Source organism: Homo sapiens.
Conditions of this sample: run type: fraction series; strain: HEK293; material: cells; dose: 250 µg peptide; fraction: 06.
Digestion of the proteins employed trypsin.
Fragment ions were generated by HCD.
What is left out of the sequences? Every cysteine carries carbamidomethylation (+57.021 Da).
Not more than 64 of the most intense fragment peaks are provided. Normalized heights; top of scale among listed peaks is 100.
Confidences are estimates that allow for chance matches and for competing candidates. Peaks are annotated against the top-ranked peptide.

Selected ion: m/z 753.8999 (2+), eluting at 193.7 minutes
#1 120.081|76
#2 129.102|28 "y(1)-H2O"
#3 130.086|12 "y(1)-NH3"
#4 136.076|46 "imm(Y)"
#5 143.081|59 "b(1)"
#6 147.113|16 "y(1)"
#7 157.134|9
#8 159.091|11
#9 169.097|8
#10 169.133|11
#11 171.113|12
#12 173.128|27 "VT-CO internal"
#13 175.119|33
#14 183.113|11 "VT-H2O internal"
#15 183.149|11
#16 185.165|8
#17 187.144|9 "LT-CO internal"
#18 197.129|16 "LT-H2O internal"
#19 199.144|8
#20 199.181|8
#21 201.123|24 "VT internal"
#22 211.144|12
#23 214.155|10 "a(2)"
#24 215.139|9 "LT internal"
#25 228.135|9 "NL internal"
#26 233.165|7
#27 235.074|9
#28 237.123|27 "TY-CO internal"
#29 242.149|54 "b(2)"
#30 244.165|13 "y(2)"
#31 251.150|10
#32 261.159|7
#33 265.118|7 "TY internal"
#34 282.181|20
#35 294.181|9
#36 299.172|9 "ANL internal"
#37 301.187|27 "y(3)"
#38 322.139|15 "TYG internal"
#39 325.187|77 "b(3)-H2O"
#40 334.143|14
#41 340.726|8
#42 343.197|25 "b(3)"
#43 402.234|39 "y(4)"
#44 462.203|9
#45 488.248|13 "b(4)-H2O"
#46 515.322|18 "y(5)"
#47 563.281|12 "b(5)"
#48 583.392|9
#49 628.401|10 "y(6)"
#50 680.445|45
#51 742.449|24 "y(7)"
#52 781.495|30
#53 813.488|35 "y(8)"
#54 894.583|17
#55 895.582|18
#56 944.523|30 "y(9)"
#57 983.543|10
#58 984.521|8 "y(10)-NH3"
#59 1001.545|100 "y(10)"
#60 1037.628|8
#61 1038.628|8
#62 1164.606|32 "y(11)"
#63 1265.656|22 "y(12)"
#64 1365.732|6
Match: [Carbamyl]-VVTYGMANLLTGPK (0.99)
Mods: carbamylation on the N-terminus | Molecular formula: C67H111N17O20S | Calculated mass: 1505.7912 Da | Error: -3.9 ppm | Intensity explained: 66% | Organism: Homo sapiens | Order not shown by the fragments: none